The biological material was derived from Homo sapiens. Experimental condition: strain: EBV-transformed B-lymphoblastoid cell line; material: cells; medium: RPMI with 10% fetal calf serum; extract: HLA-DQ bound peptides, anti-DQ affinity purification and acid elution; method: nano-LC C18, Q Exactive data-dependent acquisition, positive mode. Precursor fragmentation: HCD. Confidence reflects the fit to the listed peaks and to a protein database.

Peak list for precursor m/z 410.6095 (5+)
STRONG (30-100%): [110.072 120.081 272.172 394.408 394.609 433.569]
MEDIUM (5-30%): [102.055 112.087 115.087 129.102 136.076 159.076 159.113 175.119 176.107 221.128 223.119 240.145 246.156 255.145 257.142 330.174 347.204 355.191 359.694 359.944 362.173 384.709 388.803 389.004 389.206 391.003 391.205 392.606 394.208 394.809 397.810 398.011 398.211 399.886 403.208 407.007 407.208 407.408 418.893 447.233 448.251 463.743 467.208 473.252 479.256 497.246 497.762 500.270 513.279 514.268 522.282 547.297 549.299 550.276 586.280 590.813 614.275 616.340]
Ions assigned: immonium E at 102.055, immonium H at 110.072, immonium R-NH3 at 112.087, immonium F at 120.081, immonium Y at 136.076, y1 at 175.119, b2-CH4SO at 240.145, y2-NH3 at 255.145, y2 at 272.172, y7^2 at 384.709, precursor-CH4SO^5 at 397.810, precursor-CH4SO^5+i at 398.011, precursor-CH4SO^5+2i at 398.211, y11^3 at 399.886, b3-CH4SO at 403.208, precursor-H2O^5 at 407.007, precursor-NH3^5 at 407.208, precursor-NH3^5+i at 407.408, y12^3 at 433.569, b3 at 467.208, y13^3 at 479.256, internal PGRGE at 497.246, y9-NH3^2 at 497.762, y10-NH3^2 at 547.297, b14^3 at 550.276, a4 at 586.280, y11-NH3^2 at 590.813, b4 at 614.275
Best hit: M[+15.9949]RYFHTSVSRPGRGEPR 99%
PTMs: oxidation on M1
Elemental formula: C87H137N31O25S
Precursor mass error: -0.6 ppm